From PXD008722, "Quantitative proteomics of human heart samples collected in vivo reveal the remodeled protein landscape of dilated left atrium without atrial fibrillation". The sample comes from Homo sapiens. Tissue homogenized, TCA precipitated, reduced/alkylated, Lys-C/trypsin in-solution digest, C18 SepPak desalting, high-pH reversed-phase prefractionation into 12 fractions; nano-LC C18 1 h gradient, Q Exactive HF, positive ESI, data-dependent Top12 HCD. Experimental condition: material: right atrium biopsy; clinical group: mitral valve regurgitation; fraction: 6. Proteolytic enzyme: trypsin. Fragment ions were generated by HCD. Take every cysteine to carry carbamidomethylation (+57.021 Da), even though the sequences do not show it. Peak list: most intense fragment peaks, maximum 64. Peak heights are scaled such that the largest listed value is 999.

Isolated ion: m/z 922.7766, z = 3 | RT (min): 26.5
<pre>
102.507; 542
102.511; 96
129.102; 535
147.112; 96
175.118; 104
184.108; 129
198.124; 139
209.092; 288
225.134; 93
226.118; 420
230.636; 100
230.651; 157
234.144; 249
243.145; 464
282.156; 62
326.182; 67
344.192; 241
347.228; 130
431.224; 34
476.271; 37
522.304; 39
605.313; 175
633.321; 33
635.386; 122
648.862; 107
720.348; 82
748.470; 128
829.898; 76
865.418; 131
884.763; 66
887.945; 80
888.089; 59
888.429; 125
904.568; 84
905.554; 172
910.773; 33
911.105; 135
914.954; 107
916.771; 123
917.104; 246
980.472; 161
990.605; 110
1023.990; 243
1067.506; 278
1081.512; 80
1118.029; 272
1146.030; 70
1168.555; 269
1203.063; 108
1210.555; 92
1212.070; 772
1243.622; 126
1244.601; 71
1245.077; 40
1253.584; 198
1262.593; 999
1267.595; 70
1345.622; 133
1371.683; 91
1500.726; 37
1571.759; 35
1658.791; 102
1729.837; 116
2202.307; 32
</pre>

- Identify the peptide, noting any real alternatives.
  1. NKTSTTSSMVASAEQPRGNVDEELSK	firm

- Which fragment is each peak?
  y(1)-H2O at 129.102; y(1) at 147.112; b(2)-H2O at 225.134; b(2)-NH3 at 226.118; y(2) at 234.144; b(2) at 243.145; b(3)-H2O at 326.182; b(3) at 344.192; y(3) at 347.228; b(4) at 431.224; y(4) at 476.271; y(5) at 605.313; b(6) at 633.321; b(7) at 720.348; y(15)++ at 829.898; y(16)++ at 865.418; y(25)+++ at 884.763; y(17)++ at 914.954; precursor-H2O+++ at 916.771; precursor-NH3+++ at 917.104; y(18)++ at 980.472; b(20)++ at 1023.990; y(20)++ at 1067.506; b(21)++ at 1081.512; y(21)++ at 1118.029; b(22)++ at 1146.030; y(22)++ at 1168.555; y(23)-H2O++ at 1203.063; b(23)++ at 1210.555; y(23)++ at 1212.070; y(11) at 1243.622; y(24)-H2O++ at 1253.584; y(24)++ at 1262.593; y(12) at 1371.683; y(13) at 1500.726; y(14) at 1571.759; y(15) at 1658.791; y(16) at 1729.837